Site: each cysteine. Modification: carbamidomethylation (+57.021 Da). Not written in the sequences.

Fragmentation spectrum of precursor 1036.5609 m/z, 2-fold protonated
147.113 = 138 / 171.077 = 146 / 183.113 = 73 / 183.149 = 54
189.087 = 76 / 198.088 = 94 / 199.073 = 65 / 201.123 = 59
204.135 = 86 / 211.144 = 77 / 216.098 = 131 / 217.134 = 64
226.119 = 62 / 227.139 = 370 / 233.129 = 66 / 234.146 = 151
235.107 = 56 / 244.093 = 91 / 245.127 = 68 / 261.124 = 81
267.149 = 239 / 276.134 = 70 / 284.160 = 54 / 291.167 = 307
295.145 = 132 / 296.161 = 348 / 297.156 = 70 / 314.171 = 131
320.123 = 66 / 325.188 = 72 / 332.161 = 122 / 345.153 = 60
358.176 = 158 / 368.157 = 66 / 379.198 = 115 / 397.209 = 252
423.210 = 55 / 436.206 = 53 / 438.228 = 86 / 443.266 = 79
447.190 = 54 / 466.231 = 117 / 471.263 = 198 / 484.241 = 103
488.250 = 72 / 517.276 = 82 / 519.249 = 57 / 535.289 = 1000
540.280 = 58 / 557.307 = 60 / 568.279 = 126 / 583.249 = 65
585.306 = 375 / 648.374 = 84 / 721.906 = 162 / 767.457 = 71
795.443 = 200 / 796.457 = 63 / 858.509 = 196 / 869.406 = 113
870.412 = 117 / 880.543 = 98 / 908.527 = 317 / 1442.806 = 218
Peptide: [Acetyl]-ALSTSQPPYLNPIIPFSGK 99%
Mods: acetylation on the N-terminus
Chemical formula: C97H150N22O28
Precursor mass error: +4.0 ppm
Explained intensity: 65%
Bonds covered: 9 of 18
Peaks accounted for:
147.113 y1
171.077 internal ST-H2O
183.113 internal LS-H2O
183.149 internal PI-CO
189.087 internal ST
198.088 internal SQ-H2O
201.123 internal LS
204.135 y2
211.144 internal PI
216.098 internal SQ
217.134 internal PF-CO
226.119 internal QP
227.139 b2
233.129 internal PY-CO
235.107 internal FS
245.127 internal PF
261.124 internal PY
291.167 y3
296.161 b3-H2O
314.171 b3
325.188 internal LNP
332.161 internal PFS
358.176 internal PPY
397.209 b4-H2O
471.263 internal PPYL
484.241 b5-H2O
488.250 internal PYLN
517.276 y5-H2O
535.289 y5
585.306 internal PPYLN
648.374 y6
721.906 y13++
858.509 y8
1442.806 y13

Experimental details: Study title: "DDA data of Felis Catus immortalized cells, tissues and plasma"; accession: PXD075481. The specimen is from Felis catus. Conditions of this sample: material: brain tissue; health: healthy. For digestion, trypsin was used. Recorded with HCD fragmentation (instrument: Q Exactive HF).